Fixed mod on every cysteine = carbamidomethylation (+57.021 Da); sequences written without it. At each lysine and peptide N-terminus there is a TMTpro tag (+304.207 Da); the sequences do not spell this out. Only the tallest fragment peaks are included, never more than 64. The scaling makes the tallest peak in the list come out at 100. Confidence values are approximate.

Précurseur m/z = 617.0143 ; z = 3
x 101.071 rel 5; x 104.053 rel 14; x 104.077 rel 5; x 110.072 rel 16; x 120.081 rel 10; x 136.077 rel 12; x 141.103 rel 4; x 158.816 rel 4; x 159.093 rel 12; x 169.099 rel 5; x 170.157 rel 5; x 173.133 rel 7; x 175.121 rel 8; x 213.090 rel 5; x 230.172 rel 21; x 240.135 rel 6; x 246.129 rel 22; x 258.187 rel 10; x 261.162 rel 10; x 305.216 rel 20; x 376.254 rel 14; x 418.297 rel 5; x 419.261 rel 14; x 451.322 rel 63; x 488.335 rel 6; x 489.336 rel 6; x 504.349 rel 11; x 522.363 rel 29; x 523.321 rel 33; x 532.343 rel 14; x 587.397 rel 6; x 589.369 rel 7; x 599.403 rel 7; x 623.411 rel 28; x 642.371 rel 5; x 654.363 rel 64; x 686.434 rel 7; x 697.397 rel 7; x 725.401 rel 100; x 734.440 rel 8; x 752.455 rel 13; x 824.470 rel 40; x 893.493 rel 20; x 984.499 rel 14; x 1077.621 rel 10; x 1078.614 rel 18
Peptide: AFMAVCIETAK, 99%
Modifications: only the fixed ones; Chemical formula: C70[13C]14H139N15[15N]4O22S2; Error: +4.1 ppm; Intensity explained: 61%; Bond coverage: 10 of 10; Taxon: Mus musculus
What each peak is:
m/z 104.053: Imm-M
m/z 120.081: Imm-F
m/z 305.216: cleaved tag
m/z 376.254: b1
m/z 451.322: y1
m/z 504.349: y2-H2O
m/z 522.363: y2
m/z 523.321: b2
m/z 623.411: y3
m/z 654.363: b3
m/z 725.401: b4
m/z 734.440: y4-H2O
m/z 752.455: y4
m/z 824.470: b5
m/z 984.499: b6

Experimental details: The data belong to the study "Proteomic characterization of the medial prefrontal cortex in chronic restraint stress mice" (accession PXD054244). The biological source of the sample is Mus musculus. The sample: material: medial prefrontal cortex. The sample was digested using trypsin. Mass spectrometer: Orbitrap Fusion Lumos.